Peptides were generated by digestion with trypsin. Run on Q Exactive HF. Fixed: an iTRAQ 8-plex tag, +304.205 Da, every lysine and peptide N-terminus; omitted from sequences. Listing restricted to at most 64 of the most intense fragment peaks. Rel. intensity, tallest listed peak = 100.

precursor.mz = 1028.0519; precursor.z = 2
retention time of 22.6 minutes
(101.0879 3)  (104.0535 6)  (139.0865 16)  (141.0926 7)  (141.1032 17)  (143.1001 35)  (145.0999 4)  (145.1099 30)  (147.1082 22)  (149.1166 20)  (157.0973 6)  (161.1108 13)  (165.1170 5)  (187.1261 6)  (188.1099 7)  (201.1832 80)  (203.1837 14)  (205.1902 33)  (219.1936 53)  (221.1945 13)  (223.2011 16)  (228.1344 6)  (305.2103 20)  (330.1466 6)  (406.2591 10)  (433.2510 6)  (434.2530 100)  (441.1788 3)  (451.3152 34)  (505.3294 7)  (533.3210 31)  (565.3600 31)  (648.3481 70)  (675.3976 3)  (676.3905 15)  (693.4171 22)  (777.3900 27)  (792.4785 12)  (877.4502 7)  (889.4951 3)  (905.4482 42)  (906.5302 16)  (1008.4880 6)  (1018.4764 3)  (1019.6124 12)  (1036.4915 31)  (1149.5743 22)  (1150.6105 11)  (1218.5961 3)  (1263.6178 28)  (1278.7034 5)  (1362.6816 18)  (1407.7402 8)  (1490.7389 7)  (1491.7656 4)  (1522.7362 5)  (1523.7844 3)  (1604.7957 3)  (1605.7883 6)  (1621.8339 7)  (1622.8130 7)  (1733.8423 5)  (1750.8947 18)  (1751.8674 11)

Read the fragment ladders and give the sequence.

The neutral mass of the precursor (m/z 1028.0519, 2+) is 2054.089 Da.

The y series goes from the C-terminus, and its starting value is water plus a proton (19.018):
y1 451.3152: +432.2974 = K(+304.21)
y2 565.3600: +114.0448 = N
y3 693.4171: +128.0571 = Q
y4 792.4785: +99.0614 = V
y5 906.5302: +114.0517 = N
y6 1019.6124: +113.0822 = L/I
y8 1278.7034: +259.0910 = perhaps C + R, or M + Q (order unknown)
y9 1407.7402: +129.0368 = E
y11 1621.8339: +214.0937 = perhaps D + V (order unknown)
How far from the last y ion to MH+? 433.26 = E with the terminal +304.21

The b series is read from the N-terminus and starts from a proton (1.007):
b1 434.2530: +433.2457 = E with the terminal +304.21
b2 533.3210: +99.0680 = V
b3 648.3481: +115.0271 = D
b4 777.3900: +129.0419 = E
b5 905.4482: +128.0582 = Q
b6 1036.4915: +131.0433 = M
b7 1149.5743: +113.0828 = L/I
b8 1263.6178: +114.0435 = N
b9 1362.6816: +99.0638 = V
b10 1490.7389: +128.0573 = Q
b11 1604.7957: +114.0568 = N
Gap between the last b ion and the whole peptide (MH+, less water): 432.29 = K(+304.21)

Match: EVDEQMLNVQNK, calculated mass 2054.093 Da. Caveat: nothing in these steps tells L from I.

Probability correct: 99%
Matched peaks: imm M (104.0535), internal LN (228.1344), tag ion (305.2103), a1 (406.2591), b1 (434.2530), y1 (451.3152), a2 (505.3294), b2 (533.3210), y2 (565.3600), b3 (648.3481), y3-NH3 (676.3905), y3 (693.4171), b4 (777.3900), y4 (792.4785), a5 (877.4502), y5-NH3 (889.4951), b5 (905.4482), y5 (906.5302), a6 (1008.4880), b6-H2O (1018.4764), y6 (1019.6124), b6 (1036.4915), b7 (1149.5743), b8 (1263.6178), y8 (1278.7034), b9 (1362.6816), y9 (1407.7402), b10 (1490.7389), b11 (1604.7957), y11 (1621.8339)